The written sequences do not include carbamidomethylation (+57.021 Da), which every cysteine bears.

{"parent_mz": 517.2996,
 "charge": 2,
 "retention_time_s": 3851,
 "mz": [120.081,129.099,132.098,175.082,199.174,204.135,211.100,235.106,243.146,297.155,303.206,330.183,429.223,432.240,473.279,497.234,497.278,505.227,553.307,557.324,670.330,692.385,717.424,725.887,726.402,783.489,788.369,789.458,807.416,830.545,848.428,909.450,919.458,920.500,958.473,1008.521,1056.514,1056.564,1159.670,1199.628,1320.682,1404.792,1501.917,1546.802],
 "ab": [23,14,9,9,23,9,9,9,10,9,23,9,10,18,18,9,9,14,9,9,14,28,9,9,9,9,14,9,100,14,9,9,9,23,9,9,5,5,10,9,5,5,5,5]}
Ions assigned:
204.135	y2
303.206	y3
432.240	y4
692.385	y6
807.416	y7
920.500	y8
505.227	internal DFLE
120.081	F immonium
Putative IDs:
1) LIDFLEVGK - 99%
Modifications: none
Molecular formula: C49H80N10O14
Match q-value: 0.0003
Precursor neutral mass: 1032.585 Da
Order not fixed by the main ion series: F4-L5, G8-K9

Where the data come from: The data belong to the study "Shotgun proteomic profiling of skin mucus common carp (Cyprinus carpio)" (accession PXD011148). Sample organism: Cyprinus carpio. The study examines how common carp skin mucus proteins change after exposure to the ciliate parasite Ichthyophthirius multifiliis. Fish were exposed by cohabitation with naturally infected gourami, and their skin mucus was sampled at 1 and 9 days post-exposure, alongside non-exposed controls (3 fish per group). The sample: material: skin mucus; treatment: Ichthyophthirius multifiliis exposure by cohabitation; time: 9 days post-exposure; group: exposed 9 days. Proteolysis: trypsin. Tandem mass spectra were obtained on TripleTOF 5600.